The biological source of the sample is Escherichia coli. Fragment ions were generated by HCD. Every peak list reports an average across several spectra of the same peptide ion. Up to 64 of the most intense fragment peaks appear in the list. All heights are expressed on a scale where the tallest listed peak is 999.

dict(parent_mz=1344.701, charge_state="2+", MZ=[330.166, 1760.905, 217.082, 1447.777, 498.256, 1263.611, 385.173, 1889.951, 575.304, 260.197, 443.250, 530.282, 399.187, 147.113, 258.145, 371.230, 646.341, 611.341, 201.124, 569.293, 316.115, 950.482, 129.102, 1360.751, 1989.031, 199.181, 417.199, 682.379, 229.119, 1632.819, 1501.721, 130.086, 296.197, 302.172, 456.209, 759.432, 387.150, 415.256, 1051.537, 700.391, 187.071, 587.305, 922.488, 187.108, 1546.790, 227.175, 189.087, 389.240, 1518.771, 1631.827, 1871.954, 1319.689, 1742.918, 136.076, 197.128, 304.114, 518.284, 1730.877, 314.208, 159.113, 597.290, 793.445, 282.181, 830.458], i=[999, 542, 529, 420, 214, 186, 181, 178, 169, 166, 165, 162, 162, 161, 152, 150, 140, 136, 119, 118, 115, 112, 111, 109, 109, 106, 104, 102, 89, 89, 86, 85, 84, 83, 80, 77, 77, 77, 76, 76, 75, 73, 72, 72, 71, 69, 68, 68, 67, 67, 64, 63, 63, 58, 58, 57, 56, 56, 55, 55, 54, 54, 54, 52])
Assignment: TDLISVAVEPTDSPVIAQALAGEEIK with a sodium ion in place of a proton (+21.982 Da); the site is not settled
Match confidence: confident
Protein: Cysteine synthase A (cysK, P0ABK5)
Organism: Escherichia coli
Fragment matches: 129.102 y1-H2O, 130.086 y1-NH3, 147.113 y1, 159.113 SV-CO internal, 187.071 GE internal, 187.108 SV internal, 189.087 a2, 197.128 PV internal, 199.181 LI-CO internal, 201.124 IS internal, 217.082 b2, 227.175 LI internal, 229.119 DL internal, 258.145 SVA internal, 260.197 y2, 296.197 LIS-H2O internal, 302.172 a3, 304.114 TDS internal, 314.208 LIS internal, 316.115 GEE internal, 330.166 b3, 371.230 y3-H2O, 387.150 AGEE internal, 389.240 y3, 399.187 DSPV internal, 415.256 a4, 443.250 b4, 518.284 y4, 530.282 b5, 575.304 y5, 597.290 PTDSPV internal, 611.341 b6-H2O, 646.341 y6, 682.379 b7-H2O, 700.391 b7, 759.432 y7, 830.458 y8, 922.488 a9, 950.482 b9, 1263.611 b12, 1730.877 b17, 1871.954 y18-H2O, 1889.951 y18, 1989.031 y19